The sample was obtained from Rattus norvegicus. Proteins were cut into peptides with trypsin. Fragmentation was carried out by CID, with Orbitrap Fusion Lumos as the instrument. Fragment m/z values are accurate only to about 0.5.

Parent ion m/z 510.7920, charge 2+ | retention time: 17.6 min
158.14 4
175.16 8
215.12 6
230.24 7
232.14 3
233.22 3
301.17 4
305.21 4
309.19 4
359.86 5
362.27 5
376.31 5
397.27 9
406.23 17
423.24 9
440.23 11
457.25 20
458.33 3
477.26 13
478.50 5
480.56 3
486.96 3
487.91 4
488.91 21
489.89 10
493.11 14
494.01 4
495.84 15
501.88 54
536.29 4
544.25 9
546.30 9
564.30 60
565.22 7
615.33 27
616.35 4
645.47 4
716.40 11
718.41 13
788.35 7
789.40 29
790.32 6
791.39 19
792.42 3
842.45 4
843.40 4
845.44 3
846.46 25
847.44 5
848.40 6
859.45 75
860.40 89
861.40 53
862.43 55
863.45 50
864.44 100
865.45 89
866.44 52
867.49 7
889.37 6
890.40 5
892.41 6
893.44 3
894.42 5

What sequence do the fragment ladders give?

Precursor record: m/z 510.7920 | charge 2+ | neutral mass 1019.569 Da.

In the y series, reading runs from the C-terminus and begins at water plus a proton (19.018):
y1 175.16: +156.14 = R
y2 232.14: +56.98 = G
y? 457.25: +225.11 = tentatively P + Q, order unknown
y? 544.25: +87.00 = S
y? 615.33: +71.08 = A
Last y -> MH+ (whole peptide): 405.25 = T with the terminal +304.21

Stepping through the b ions from the N-terminus, beginning from a proton (1.007):
b1 406.23: +405.22 = T with the terminal +304.21
b2 477.26: +71.03 = A
b3 564.30: +87.04 = S
b5 718.41: +154.11 = tentatively G + P, order unknown
b6 789.40: +70.99 = A
b7 846.46: +57.06 = G
Last b -> MH+ - H2O (whole peptide): 156.11 = R

Combined: [TMTpro]-TAS(154.11 Da)AGR. These steps give only the mass of each gap.

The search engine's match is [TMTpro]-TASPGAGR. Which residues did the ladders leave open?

154.11 Da is PG, whose residues add up to 154.074.
Peptide mass: 1019.568 Da (calculated).

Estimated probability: 0.99
Ions assigned: 175.16 [y1] | 232.14 [y2] | 457.25 [y5] | 544.25 [y6] | 615.33 [y7] | 406.23 [b1] | 477.26 [b2] | 564.30 [b3] | 718.41 [b5] | 789.40 [b6] | 846.46 [b7] | 158.14 [y1-NH3] | 215.12 [y2-NH3] | 440.23 [y5-NH3] | 546.30 [b3-H2O] | 536.29 [a3] | 501.88 [parent-H2O++] | 458.33 [y5 iso1] | 565.22 [b3 iso1] | 616.35 [y7 iso1] | 790.32 [b6 iso1] | 847.44 [b7 iso1]